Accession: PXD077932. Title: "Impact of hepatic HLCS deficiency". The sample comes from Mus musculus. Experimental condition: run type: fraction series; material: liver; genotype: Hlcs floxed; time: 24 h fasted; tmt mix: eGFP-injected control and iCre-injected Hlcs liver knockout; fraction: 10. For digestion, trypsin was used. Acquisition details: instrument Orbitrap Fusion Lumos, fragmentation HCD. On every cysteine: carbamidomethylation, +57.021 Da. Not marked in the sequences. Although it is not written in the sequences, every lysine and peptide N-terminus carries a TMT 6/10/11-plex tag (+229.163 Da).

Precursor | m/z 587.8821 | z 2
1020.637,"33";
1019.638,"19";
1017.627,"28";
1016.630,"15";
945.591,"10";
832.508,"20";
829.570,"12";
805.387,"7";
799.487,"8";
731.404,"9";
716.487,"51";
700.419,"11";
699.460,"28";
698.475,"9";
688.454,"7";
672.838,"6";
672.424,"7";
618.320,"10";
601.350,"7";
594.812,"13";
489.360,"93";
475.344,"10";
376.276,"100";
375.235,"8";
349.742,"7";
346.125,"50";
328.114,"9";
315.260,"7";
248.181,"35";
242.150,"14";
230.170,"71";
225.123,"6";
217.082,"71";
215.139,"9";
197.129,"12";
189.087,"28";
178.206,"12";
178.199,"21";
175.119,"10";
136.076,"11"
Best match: LGSGGVVK (prob. 99%)
PTMs: only the fixed ones | Mass error: +0.8 ppm | Explained intensity: 28% | Bonds covered: 5 of 7 | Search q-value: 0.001 | From protein: Deubiquitinating protein VCPIP1 (Vcpip1, Q8CDG3) | Protein positions: 1005-1012 | Neutral mass: 1173.750 Da | Order taken from the database: G2-S3
Fragment matches: 230.170 cleaved tag | 315.260 a1 | 376.276 y1 | 475.344 y2 | 601.350 b5 | 672.424 a6 | 688.454 y5 | 700.419 b6 | 799.487 b7 | 832.508 y7